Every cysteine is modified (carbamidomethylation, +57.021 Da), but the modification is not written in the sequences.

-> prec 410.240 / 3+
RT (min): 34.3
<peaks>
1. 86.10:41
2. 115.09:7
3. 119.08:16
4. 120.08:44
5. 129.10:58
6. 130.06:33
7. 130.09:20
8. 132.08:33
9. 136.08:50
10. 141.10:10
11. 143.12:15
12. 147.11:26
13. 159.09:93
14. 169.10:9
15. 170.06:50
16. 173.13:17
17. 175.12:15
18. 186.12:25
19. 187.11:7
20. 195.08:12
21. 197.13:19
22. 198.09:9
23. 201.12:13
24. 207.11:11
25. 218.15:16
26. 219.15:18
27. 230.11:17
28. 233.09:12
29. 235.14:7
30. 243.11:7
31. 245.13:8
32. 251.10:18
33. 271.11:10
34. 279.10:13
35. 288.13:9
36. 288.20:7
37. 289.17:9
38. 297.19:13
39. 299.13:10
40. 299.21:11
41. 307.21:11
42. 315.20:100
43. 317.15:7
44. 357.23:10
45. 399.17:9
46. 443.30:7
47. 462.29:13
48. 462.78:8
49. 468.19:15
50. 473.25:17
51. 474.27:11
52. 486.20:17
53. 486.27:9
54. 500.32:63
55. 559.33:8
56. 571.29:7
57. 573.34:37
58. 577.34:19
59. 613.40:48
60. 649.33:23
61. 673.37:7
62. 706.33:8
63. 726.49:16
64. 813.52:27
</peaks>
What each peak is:
147.11 → y1
218.15 → y2
315.20 → y3
443.30 → y4
500.32 → y5
613.40 → y6
307.21 → y6++
726.49 → y7
813.52 → y8
288.13 → b2
129.10 → y1-H2O
130.09 → y1-NH3
201.12 → y2-NH3
297.19 → y3-H2O
462.29 → y9-H2O++
462.78 → y9-NH3++
399.17 → b3-NH3
486.20 → b4-NH3
141.10 → internal PA-CO
169.10 → internal PA
186.12 → internal GK
230.11 → internal TQ
299.13 → internal TQS-H2O
299.21 → internal LGK
317.15 → internal TQS
86.10 → imm L/I
159.09 → imm W
Peptide candidates:
1. WTQSLLGKPAK: firm
Modified residues: none
Elemental formula: C57H93N15O15
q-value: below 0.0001
Protein match: Uncharacterized protein (KIW84_053031, A0A9D5AG35)
Measured neutral mass: 1227.698 Da

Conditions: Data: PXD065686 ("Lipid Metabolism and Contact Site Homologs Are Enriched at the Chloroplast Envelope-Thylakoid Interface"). Sample: Lathyrus oleraceus. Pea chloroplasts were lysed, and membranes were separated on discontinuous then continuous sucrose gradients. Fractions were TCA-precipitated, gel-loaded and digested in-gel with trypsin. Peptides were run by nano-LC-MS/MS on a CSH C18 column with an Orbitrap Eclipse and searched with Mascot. Conditions of this sample: material: chloroplast membrane fraction; extract: sucrose gradient membrane fraction, in-gel tryptic digest. The sample was digested using trypsin. Spectra were acquired on Orbitrap Eclipse.